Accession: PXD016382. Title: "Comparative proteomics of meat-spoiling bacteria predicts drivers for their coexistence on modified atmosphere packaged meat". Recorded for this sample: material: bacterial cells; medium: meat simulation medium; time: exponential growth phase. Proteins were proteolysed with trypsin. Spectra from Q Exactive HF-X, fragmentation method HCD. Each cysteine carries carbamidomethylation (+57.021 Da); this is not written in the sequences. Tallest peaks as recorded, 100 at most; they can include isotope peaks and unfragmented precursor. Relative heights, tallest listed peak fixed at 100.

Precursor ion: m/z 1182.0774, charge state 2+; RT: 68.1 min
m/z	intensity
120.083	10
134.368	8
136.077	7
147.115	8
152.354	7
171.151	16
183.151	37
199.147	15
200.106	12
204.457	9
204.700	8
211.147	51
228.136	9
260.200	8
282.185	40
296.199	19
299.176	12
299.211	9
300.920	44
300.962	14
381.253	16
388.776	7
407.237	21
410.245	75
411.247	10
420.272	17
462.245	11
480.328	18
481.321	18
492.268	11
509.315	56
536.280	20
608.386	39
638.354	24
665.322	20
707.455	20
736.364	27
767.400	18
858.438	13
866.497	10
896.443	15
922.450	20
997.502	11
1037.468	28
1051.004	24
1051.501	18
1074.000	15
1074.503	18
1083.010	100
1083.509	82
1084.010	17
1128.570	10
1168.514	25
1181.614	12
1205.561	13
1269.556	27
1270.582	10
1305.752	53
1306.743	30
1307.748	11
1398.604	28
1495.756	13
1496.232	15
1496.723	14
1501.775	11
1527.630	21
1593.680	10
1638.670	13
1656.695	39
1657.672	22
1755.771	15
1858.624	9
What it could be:
#1 VVPLAQVEEETMDWAEEM(+15.99)LK [0.99]
PTMs: oxidation on M18
Chemical formula: C103H163N23O36S2
Monoisotopic mass: 2362.1073 Da
Bonds covered: 17 of 19
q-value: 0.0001
From protein: 1,4-dihydroxy-2-naphthoyl-CoA synthase (menB, A0A1D2LP08)
Measured neutral mass: 2362.140 Da
Residues the ladder does not order: L4-A5
Ion assignments: 147.115 y1, 171.151 a2, 183.151 internal-PL-CO, 199.147 b2, 200.106 internal-AQ, 211.147 internal-PL, 228.136 internal-QV, 260.200 y2, 282.185 internal-PLA, 296.199 b3, 299.176 internal-AQV, 381.253 internal-VPLA, 407.237 y3, 410.245 internal-PLAQ, 411.247 internal-PLAQ 13C, 480.328 b5, 509.315 internal-PLAQV, 536.280 y4, 608.386 b6, 638.354 internal-PLAQVE, 665.322 y5, 707.455 b7, 736.364 y6, 922.450 y7, 1037.468 y8, 1051.004 y18-CH4SO++, 1051.501 y18-CH4SO++ 13C, 1074.000 y18-H2O++, 1074.503 y18-H2O++ 13C, 1083.010 y18++, 1083.509 y18++ 13C, 1084.010 y18++ 13C2, 1168.514 y9, 1205.561 y10-CH4SO, 1269.556 y10, 1398.604 y11, 1527.630 y12, 1638.670 y13-H2O, 1656.695 y13, 1755.771 y14